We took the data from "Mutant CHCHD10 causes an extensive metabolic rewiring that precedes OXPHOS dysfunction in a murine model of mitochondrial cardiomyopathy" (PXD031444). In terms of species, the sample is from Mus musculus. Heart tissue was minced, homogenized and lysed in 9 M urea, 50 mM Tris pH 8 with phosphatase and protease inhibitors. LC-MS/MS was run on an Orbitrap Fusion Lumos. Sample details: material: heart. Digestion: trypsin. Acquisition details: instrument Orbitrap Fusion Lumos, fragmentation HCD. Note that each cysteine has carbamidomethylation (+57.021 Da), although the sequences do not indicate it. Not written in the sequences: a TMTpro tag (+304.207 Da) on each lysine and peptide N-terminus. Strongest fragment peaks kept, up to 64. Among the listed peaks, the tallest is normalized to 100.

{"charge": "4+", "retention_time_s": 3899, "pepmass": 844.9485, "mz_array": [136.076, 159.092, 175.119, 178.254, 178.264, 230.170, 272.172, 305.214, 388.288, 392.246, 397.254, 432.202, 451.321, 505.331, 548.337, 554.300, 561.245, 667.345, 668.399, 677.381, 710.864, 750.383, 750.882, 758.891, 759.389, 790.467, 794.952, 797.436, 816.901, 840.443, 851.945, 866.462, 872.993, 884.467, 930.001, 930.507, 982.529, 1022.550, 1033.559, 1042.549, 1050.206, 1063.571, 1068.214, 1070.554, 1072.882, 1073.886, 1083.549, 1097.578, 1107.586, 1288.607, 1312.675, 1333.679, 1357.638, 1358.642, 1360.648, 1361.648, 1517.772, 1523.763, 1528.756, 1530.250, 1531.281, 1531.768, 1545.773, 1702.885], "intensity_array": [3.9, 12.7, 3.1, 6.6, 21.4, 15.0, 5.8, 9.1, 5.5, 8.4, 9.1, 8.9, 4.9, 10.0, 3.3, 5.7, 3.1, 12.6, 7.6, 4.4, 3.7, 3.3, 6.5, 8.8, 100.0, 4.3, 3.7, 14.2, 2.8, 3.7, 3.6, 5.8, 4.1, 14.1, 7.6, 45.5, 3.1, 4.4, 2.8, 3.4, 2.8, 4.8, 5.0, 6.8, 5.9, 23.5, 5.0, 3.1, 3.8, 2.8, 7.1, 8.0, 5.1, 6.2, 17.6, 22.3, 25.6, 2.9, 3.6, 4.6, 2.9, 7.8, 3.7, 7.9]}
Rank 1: SLYESWLEKDPSPENKECPR, probability 0.99
Modified residues: only the fixed ones; Molecular formula: C131[13C]21H237N31[15N]6O46S; Calculated mass: 3375.7591 Da; Mass error: +1.7 ppm; Matched intensity: 63%; Species: Mus musculus; Measured neutral mass: 3375.765 Da; Order not fixed by the main ion series: P13-E14, N15-K16
Fragment assignments: 759.389 [y10++] | 930.507 [b10++] | 1517.772 [y10] | 797.436 [b4] | 884.467 [b5] | 159.092 [immonium W] | 667.345 [y8++] | 505.331 [b2] | 305.214 [whole tag] | 432.202 [y3] | 392.246 [b1] | 1333.679 [y8] | 668.399 [b3] | 1312.675 [b8] | 1070.554 [b6] | 750.882 [y10-NH3++] | 866.462 [b5-H2O] | 272.172 [y2] | 554.300 [y6++] | 1068.214 [b19+++] | 1022.550 [b12++] | 677.381 [int. EKD] | 790.467 [int. LEKD] | 872.993 [b9++] | 136.076 [immonium Y] | 1107.586 [y6] | 840.443 [precursor-H2O++++] | 710.864 [y9++] | 1042.549 [a6] | 548.337 [int. KD] | 750.383 [y10-H2O++] | 175.119 [y1] | 1097.578 [y13++] | 982.529 [b17+++] | 561.245 [y4] | 816.901 [y11++]